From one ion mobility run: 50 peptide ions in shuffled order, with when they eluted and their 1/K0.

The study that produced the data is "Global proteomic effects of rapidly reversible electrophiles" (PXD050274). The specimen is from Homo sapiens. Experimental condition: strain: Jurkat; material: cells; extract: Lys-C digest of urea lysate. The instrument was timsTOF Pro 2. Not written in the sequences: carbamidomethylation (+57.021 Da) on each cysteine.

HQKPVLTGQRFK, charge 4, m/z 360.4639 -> 1/K0 0.712, RT 15.6 min
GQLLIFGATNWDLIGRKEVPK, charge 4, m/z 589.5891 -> 1/K0 0.894, RT 41.3 min
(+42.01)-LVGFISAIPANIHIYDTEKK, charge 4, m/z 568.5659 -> 1/K0 0.851, RT 39.2 min
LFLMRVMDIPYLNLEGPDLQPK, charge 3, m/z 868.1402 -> 1/K0 0.983, RT 50.6 min
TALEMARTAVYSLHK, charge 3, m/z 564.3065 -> 1/K0 0.852, RT 31.2 min
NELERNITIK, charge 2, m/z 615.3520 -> 1/K0 0.916, RT 23.0 min
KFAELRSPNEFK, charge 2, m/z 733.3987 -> 1/K0 1.029, RT 23.4 min
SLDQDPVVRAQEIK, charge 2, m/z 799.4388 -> 1/K0 1.086, RT 25.4 min
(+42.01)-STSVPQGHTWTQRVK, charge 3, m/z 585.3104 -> 1/K0 0.882, RT 22.7 min
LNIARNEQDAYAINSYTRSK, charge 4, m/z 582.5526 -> 1/K0 0.886, RT 26.3 min
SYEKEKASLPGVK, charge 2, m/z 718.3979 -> 1/K0 1.000, RT 19.2 min
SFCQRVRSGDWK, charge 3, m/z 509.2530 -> 1/K0 0.796, RT 21.1 min
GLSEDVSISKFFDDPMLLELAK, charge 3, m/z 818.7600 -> 1/K0 0.960, RT 50.6 min
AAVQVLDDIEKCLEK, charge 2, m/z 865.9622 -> 1/K0 1.154, RT 40.9 min
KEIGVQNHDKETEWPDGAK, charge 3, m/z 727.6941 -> 1/K0 0.965, RT 39.8 min
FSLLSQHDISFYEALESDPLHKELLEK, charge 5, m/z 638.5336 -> 1/K0 0.920, RT 43.1 min
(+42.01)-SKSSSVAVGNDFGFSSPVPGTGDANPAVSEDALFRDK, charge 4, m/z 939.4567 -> 1/K0 0.984, RT 39.5 min
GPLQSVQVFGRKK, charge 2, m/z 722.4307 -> 1/K0 1.046, RT 25.6 min
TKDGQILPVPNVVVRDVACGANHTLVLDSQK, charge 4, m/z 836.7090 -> 1/K0 1.059, RT 38.4 min
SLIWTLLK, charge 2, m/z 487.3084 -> 1/K0 0.820, RT 43.9 min
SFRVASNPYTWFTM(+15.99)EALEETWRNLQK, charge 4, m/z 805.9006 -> 1/K0 0.994, RT 48.7 min
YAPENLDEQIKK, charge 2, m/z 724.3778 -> 1/K0 1.010, RT 23.0 min
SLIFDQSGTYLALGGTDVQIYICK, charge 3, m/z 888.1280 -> 1/K0 1.122, RT 48.1 min
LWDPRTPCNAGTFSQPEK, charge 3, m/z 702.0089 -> 1/K0 0.905, RT 29.0 min
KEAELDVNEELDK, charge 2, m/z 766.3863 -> 1/K0 1.013, RT 24.6 min
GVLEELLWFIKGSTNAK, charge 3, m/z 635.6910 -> 1/K0 0.912, RT 55.6 min
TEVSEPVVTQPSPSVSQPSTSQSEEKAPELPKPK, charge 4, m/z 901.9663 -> 1/K0 1.095, RT 27.0 min
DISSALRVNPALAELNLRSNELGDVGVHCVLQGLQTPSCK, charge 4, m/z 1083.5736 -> 1/K0 1.176, RT 45.1 min
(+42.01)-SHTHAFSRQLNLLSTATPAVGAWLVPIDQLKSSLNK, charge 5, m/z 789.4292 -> 1/K0 0.994, RT 48.4 min
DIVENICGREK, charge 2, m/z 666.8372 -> 1/K0 0.987, RT 24.4 min
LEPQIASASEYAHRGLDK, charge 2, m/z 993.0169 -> 1/K0 1.250, RT 26.5 min
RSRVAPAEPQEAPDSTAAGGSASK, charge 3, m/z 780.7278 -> 1/K0 0.894, RT 16.7 min
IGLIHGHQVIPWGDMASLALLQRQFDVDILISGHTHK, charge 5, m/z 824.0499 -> 1/K0 1.073, RT 47.1 min
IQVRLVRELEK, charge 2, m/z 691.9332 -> 1/K0 1.031, RT 25.8 min
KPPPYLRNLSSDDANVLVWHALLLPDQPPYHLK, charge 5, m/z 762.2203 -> 1/K0 0.989, RT 42.5 min
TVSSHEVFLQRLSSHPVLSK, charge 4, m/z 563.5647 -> 1/K0 0.866, RT 28.4 min
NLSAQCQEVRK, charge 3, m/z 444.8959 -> 1/K0 0.733, RT 15.4 min
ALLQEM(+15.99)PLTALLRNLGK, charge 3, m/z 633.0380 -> 1/K0 0.903, RT 46.0 min
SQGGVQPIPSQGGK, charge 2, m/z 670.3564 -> 1/K0 0.940, RT 19.2 min
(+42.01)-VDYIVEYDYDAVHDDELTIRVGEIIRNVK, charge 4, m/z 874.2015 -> 1/K0 1.060, RT 51.3 min
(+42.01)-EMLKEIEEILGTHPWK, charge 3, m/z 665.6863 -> 1/K0 0.935, RT 43.5 min
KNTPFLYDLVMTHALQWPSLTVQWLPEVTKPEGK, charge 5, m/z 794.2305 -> 1/K0 0.997, RT 52.5 min
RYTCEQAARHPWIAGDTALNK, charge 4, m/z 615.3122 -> 1/K0 0.912, RT 23.7 min
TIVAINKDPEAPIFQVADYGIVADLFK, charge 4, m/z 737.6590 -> 1/K0 0.986, RT 53.1 min
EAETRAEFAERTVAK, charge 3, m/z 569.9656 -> 1/K0 0.848, RT 19.3 min
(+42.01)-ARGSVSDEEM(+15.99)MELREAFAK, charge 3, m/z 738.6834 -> 1/K0 0.951, RT 32.8 min
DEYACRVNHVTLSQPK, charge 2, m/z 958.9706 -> 1/K0 1.125, RT 22.5 min
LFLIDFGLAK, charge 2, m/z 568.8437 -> 1/K0 0.905, RT 47.6 min
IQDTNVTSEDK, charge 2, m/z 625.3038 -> 1/K0 0.886, RT 16.5 min
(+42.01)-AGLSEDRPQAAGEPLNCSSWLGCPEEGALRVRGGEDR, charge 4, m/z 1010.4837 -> 1/K0 1.186, RT 38.0 min